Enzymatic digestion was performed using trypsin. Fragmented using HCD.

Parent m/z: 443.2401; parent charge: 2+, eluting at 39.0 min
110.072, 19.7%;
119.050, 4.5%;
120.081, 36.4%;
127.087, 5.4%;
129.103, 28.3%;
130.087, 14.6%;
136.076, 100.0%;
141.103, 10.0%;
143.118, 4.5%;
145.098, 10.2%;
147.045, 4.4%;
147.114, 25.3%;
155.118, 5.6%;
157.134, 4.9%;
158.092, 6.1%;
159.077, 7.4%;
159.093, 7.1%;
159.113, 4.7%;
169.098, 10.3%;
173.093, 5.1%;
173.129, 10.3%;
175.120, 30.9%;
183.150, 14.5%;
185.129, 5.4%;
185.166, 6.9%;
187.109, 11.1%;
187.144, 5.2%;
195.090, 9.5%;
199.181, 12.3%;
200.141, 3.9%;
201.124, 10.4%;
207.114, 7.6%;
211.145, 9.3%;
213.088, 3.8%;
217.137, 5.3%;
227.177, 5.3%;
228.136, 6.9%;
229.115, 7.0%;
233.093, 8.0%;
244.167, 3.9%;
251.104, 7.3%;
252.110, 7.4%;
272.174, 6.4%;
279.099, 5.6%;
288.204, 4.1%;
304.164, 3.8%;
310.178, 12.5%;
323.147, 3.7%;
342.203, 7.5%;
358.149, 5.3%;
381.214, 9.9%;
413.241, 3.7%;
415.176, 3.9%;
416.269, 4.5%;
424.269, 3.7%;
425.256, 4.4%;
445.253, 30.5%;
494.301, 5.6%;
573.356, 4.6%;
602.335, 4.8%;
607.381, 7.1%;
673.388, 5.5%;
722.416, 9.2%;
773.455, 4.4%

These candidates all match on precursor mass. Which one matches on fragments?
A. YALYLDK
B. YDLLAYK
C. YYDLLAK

The peptide is YDLLAYK (B). Tally of matched b and y ions: 2 for A, 7 for B and 2 for C.

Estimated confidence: firm
Fragment annotation: imm. Y = 136.076, y1-H2O = 129.103, y1 = 147.114, y1-NH3 = 130.087, y2 = 310.178, y3 = 381.214, y6 = 722.416, int(DLL) = 342.203, a2 = 251.104, y5 = 607.381, b2 = 279.099, y4 = 494.301, int(DLLA) = 413.241